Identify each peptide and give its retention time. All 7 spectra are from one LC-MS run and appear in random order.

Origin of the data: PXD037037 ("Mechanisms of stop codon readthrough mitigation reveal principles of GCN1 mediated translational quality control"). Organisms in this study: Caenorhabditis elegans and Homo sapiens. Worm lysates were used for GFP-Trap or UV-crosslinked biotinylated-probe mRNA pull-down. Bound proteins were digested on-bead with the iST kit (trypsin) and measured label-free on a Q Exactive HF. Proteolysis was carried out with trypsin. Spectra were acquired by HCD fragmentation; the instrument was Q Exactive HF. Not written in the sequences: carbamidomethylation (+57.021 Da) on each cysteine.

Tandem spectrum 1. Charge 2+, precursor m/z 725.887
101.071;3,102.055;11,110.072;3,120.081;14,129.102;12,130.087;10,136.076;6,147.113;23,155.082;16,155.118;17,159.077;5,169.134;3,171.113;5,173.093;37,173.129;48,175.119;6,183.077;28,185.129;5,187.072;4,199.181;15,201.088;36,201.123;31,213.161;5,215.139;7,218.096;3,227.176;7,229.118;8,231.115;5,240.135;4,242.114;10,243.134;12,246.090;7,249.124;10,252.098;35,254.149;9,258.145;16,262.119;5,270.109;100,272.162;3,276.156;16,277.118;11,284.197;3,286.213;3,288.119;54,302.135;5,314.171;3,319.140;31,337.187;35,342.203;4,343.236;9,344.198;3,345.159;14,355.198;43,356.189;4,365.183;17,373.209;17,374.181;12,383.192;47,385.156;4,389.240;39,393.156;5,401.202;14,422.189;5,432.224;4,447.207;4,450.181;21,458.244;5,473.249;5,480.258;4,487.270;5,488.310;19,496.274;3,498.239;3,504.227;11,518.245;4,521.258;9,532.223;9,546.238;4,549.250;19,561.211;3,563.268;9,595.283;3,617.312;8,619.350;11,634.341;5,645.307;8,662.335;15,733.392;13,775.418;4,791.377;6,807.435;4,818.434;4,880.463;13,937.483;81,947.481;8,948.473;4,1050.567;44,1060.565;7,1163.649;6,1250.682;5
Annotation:
* 147.113 = y(1) +K
* 276.156 = y(2) +E
* 389.240 = y(3) +L
* 488.310 = y(4) +V
* 619.350 = y(5) +M
* 733.392 = y(6) +N
* 880.463 = y(7) +F
* 937.483 = y(8) +G
* 1050.567 = y(9) +I
* 1163.649 = y(10) +I
* 1250.682 = y(11) +S
* 201.088 = b(2) +EA
* 288.119 = b(3) +S
* 401.202 = b(4) +I
* 129.102 = y(1)-H2O
* 130.087 = y(1)-NH3
* 258.145 = y(2)-H2O
* 432.224 = y(7)-NH3++
* 183.077 = b(2)-H2O
* 270.109 = b(3)-H2O
* 383.192 = b(4)-H2O
* 496.274 = b(5)-H2O
* 102.055 = a(1)
* 173.093 = a(2)
* 373.209 = a(4)
* 159.077 = int AS
* 171.113 = int IG
* 173.129 = int SI-CO
* 199.181 = int II-CO
* 201.123 = int SI
* 213.161 = int VL
* 215.139 = int LE-CO
* 218.096 = int NM-CO
* 227.176 = int II
* 231.115 = int MV
* 243.134 = int LE
* 246.090 = int NM
* 254.149 = int ASI-H2O
* 262.119 = int FN
* 272.162 = int ASI
* 284.197 = int IIG
* 319.140 = int GFN
* 342.203 = int VLE
* 344.198 = int MVL
* 345.159 = int NMV
* 450.181 = int GFNM
* 458.244 = int NMVL
* 120.081 = imm F
Shortlist:
* EASIIGFNMVLEK (almost certain, 99%)
Elution time: 141.6 minutes

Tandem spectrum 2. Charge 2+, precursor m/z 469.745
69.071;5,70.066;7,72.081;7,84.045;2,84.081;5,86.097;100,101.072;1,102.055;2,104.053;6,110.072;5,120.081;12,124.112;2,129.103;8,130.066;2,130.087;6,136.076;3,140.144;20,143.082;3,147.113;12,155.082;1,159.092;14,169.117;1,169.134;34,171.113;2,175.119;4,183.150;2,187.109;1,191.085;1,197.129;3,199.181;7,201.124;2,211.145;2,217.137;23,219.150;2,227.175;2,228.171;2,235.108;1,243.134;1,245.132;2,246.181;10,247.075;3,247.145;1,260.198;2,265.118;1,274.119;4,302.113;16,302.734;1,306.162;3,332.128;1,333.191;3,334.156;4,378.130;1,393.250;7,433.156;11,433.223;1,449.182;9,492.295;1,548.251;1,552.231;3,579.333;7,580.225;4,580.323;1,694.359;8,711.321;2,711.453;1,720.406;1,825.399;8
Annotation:
* 147.113 = y(1) +K
* 246.181 = y(2) +V
* 393.250 = y(3) +F
* 579.333 = y(4) +W
* 694.359 = y(5) +D
* 825.399 = y(6) +M
* 245.132 = b(2) +IM
* 129.103 = y(1)-H2O
* 130.087 = y(1)-NH3
* 228.171 = y(2)-H2O
* 217.137 = a(2)
* 219.150 = int FV-CO
* 247.075 = int MD
* 247.145 = int FV
* 274.119 = int DW-CO
* 302.113 = int DW
* 306.162 = int WF-CO
* 334.156 = int WF
* 433.156 = int MDW
* 433.223 = int WFV
* 449.182 = int DWF
* 548.251 = int DWFV
* 580.225 = int MDWF
* 72.081 = imm V
* 84.081 = imm K-NH3
* 86.097 = imm L/I
* 104.053 = imm M
* 120.081 = imm F
* 159.092 = imm W
Shortlist:
* IMDWFVK (almost certain, 99%)
Elution time: 124.6 minutes

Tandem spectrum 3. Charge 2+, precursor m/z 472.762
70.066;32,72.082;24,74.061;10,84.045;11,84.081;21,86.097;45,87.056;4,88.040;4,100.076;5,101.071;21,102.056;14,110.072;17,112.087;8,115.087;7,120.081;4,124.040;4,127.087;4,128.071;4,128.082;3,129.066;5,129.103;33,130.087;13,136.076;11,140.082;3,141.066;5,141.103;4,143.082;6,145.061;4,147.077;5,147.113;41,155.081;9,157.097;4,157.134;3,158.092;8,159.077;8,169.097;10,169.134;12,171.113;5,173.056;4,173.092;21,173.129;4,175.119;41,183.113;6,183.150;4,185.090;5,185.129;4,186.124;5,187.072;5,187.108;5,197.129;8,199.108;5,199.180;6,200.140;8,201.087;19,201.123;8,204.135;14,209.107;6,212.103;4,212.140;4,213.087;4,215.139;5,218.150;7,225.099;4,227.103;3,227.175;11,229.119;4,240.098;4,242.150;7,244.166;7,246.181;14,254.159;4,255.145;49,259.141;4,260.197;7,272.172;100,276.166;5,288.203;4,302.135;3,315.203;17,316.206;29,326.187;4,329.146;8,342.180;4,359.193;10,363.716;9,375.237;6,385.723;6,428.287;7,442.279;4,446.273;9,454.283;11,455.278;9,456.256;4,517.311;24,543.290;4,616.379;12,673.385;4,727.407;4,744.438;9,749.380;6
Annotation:
* 175.119 = y(1) +R
* 276.166 = y(2) +T
* 375.237 = y(3) +V
* 446.273 = y(4) +A
* 517.311 = y(5) +A
* 616.379 = y(6) +V
* 744.438 = y(7) +Q
* 201.087 = b(2) +AE
* 329.146 = b(3) +Q
* 158.092 = y(1)-NH3
* 259.141 = y(2)-NH3
* 727.407 = y(7)-NH3
* 363.716 = y(7)-H2O++
* 173.092 = a(2)
* 72.082 = imm V
* 74.061 = imm T
* 84.045 = imm E-H2O
* 101.071 = imm Q
* 102.056 = imm E
* 112.087 = imm R-NH3
Shortlist:
* AEQVAAVTR (almost certain, 99%)
Elution time: 28.5 minutes

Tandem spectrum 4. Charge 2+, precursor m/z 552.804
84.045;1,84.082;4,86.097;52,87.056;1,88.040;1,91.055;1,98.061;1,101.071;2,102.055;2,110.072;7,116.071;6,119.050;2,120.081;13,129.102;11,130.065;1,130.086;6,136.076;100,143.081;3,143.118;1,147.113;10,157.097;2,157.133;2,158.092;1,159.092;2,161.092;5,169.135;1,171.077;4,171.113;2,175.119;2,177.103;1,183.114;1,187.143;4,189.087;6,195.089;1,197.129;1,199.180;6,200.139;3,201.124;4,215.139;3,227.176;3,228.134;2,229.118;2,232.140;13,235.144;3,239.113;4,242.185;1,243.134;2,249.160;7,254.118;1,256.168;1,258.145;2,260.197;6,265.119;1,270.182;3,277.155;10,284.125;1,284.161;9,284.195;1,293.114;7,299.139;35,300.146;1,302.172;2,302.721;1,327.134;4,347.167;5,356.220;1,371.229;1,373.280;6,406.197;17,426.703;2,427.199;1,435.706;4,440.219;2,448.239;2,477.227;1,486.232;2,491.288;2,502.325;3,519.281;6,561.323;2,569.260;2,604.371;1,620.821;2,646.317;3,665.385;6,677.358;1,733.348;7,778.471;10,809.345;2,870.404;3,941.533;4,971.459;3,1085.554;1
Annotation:
* 147.113 = y(1) +K
* 260.197 = y(2) +L
* 373.280 = y(3) +L
* 502.325 = y(4) +E
* 665.385 = y(5) +Y
* 778.471 = y(6) +L
* 941.533 = y(7) +Y
* 327.134 = b(2) +YY
* 440.219 = b(3) +L
* 129.102 = y(1)-H2O
* 130.086 = y(1)-NH3
* 242.185 = y(2)-H2O
* 299.139 = a(2)
* 199.180 = int LL-CO
* 215.139 = int EL-CO
* 227.176 = int LL
* 243.134 = int EL
* 249.160 = int YL-CO
* 265.119 = int YE-CO
* 277.155 = int YL
* 293.114 = int YE
* 356.220 = int ELL
* 406.197 = int LYE
* 519.281 = int LYEL
* 569.260 = int YLYE
* 84.045 = imm E-H2O
* 84.082 = imm K-NH3
* 86.097 = imm L/I
* 102.055 = imm E
* 136.076 = imm Y
Shortlist:
* YYLYELLK (almost certain, 99%)
Elution time: 139.1 minutes

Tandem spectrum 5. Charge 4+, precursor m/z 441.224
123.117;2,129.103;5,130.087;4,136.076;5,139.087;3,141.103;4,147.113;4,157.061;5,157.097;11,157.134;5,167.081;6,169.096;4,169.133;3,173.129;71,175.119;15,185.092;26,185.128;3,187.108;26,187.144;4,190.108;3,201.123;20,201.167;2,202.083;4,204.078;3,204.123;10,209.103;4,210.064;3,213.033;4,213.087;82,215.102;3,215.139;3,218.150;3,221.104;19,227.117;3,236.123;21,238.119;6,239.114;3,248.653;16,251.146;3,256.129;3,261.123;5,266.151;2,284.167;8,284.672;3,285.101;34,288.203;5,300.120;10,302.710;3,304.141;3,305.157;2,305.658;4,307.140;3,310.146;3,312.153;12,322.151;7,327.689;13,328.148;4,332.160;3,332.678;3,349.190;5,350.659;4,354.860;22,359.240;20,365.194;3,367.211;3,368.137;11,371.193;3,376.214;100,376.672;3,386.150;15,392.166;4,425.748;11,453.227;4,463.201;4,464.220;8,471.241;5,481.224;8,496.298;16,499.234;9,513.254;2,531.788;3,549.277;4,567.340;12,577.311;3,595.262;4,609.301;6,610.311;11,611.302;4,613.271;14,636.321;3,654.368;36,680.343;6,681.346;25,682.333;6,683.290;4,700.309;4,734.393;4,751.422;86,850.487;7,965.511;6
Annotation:
* 175.119 = y(1) +R
* 288.203 = y(2) +I
* 359.240 = y(3) +A
* 496.298 = y(4) +H
* 248.653 = y(4)++
* 567.340 = y(5) +A
* 654.368 = y(6) +S
* 327.689 = y(6)++
* 751.422 = y(7) +P
* 376.214 = y(7)++
* 251.146 = y(7)+++
* 850.487 = y(8) +V
* 425.748 = y(8)++
* 965.511 = y(9) +D
* 531.788 = y(10)++ +P
* 354.860 = y(10)+++
* 285.101 = b(2) +M(ox)H
* 386.150 = b(3) +T
* 499.234 = b(4) +I
* 613.271 = b(5) +N
* 307.140 = b(5)++
* 700.309 = b(6) +S
* 350.659 = b(6)++
* 734.393 = y(7)-NH3
* 367.211 = y(7)-H2O++
* 221.104 = b(2)-CH4SO
* 322.151 = b(3)-CH4SO
* 368.137 = b(3)-H2O
* 481.224 = b(4)-H2O
* 549.277 = b(5)-CH4SO
* 595.262 = b(5)-H2O
* 471.241 = a(4)
* 157.097 = int SP-CO
* 157.134 = int AI-CO
* 167.081 = int SP-H2O
* 185.092 = int SP
* 185.128 = int AI
* 187.108 = int DV-CO
* 187.144 = int TI-CO
* 202.083 = int NS
* 209.103 = int AH
* 213.087 = int PD
* 215.102 = int DV
* 215.139 = int TI
* 238.119 = int PSA-H2O
* 239.114 = int HT
* 256.129 = int PSA
* 300.120 = int SPD
* 312.153 = int PDV
* 577.311 = int PSAHAI
Shortlist:
* M(ox)HTINSPDVPSAHAIR (almost certain, 99%)
Elution time: 54.9 minutes

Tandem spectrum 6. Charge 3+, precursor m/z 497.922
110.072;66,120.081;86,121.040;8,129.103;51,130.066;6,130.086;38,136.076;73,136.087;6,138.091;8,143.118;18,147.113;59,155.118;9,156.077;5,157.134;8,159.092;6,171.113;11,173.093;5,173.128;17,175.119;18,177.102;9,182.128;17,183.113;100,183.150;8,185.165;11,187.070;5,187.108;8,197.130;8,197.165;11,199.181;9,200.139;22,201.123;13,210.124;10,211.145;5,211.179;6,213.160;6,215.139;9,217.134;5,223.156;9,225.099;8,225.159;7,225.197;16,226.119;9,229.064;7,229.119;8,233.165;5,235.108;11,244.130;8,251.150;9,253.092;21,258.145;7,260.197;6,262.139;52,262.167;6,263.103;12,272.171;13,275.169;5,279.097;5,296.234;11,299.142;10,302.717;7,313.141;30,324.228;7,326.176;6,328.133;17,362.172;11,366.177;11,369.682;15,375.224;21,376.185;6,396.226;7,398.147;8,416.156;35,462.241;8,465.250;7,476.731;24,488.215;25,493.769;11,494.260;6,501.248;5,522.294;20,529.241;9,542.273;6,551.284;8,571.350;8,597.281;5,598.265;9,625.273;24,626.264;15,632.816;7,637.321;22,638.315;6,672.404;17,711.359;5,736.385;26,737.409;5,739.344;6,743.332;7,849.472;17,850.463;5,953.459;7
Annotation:
* 147.113 = y(1) +K
* 262.139 = y(2) +D
* 375.224 = y(3) +L
* 522.294 = y(4) +F
* 637.321 = y(5) +D
* 736.385 = y(6) +V
* 849.472 = y(7) +I
* 493.769 = y(8)++ +H
* 551.284 = y(9)++ +D
* 632.816 = y(10)++ +Y
* 129.103 = y(1)-H2O
* 130.086 = y(1)-NH3
* 244.130 = y(2)-H2O
* 542.273 = y(9)-H2O++
* 210.124 = b(2)-H2O
* 488.215 = b(4)-H2O
* 625.273 = b(5)-H2O
* 626.264 = b(5)-NH3
* 313.141 = b(5)-H2O++
* 739.344 = b(6)-NH3
* 369.682 = b(6)-H2O++
* 476.731 = b(8)-H2O++
* 200.139 = a(2)
* 185.165 = int IV-CO
* 201.123 = int LD-CO
* 213.160 = int IV
* 223.156 = int HI-CO
* 225.099 = int DH-CO
* 229.119 = int LD
* 235.108 = int DF-CO
* 251.150 = int HI
* 253.092 = int DH
* 263.103 = int DF
* 279.097 = int YD
* 362.172 = int VDF
* 366.177 = int DHI
* 376.185 = int DFL
* 416.156 = int YDH
* 529.241 = int YDHI
* 110.072 = imm H
* 120.081 = imm F
* 136.076 = imm Y
Shortlist:
* QVYDHIVDFLDK (almost certain, 99%)
Elution time: 129.5 minutes

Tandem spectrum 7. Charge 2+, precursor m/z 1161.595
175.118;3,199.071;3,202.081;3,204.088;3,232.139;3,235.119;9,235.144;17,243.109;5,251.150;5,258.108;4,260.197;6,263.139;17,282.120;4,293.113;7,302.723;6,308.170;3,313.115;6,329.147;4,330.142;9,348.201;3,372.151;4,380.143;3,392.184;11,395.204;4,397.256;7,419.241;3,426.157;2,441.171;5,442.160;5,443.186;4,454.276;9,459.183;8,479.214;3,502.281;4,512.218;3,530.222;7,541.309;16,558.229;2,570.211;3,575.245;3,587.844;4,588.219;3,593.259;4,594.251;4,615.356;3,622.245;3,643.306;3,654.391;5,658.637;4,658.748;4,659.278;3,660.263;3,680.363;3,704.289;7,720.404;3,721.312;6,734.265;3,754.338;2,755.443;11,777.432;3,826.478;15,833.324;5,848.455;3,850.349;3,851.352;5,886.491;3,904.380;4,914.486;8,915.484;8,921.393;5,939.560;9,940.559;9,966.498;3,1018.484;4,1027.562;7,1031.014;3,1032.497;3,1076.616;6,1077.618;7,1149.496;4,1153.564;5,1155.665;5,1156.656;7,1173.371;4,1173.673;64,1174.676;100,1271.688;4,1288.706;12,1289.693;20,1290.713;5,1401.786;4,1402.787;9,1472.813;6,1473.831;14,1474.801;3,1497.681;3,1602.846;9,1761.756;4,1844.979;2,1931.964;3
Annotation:
* 260.197 = y(2) +LK
* 397.256 = y(3) +H
* 454.276 = y(4) +G
* 541.309 = y(5) +S
* 654.391 = y(6) +I
* 755.443 = y(7) +T
* 826.478 = y(8) +A
* 939.560 = y(9) +L
* 1076.616 = y(10) +H
* 1173.673 = y(11) +P
* 1288.706 = y(12) +D
* 1401.786 = y(13) +I
* 1472.813 = y(14) +A
* 263.139 = b(2) +VY
* 392.184 = b(3) +E
* 479.214 = b(4) +S
* 593.259 = b(5) +N
* 721.312 = b(6) +Q
* 850.349 = b(7) +E
* 921.393 = b(8) +A
* 1149.496 = b(10) +ID
* 1155.665 = y(11)-H2O
* 1156.656 = y(11)-NH3
* 1271.688 = y(12)-NH3
* 575.245 = b(5)-H2O
* 704.289 = b(6)-NH3
* 833.324 = b(7)-NH3
* 904.380 = b(8)-NH3
* 235.144 = a(2)
* 282.120 = int SGH
* 308.170 = int GHL
* 329.147 = int QEA
* 330.142 = int SNQ
* 348.201 = int PHL
* 372.151 = int NQE
* 380.143 = int YES
* 395.204 = int ISGH
* 419.241 = int PHLA
* 443.186 = int NQEA
* 459.183 = int ESNQ
* 940.559 = y(9) M+1
* 1077.618 = y(10) M+1
Shortlist:
* VYESNQEAIDPHLATISGHLK (almost certain, 99%)
Elution time: 97.6 minutes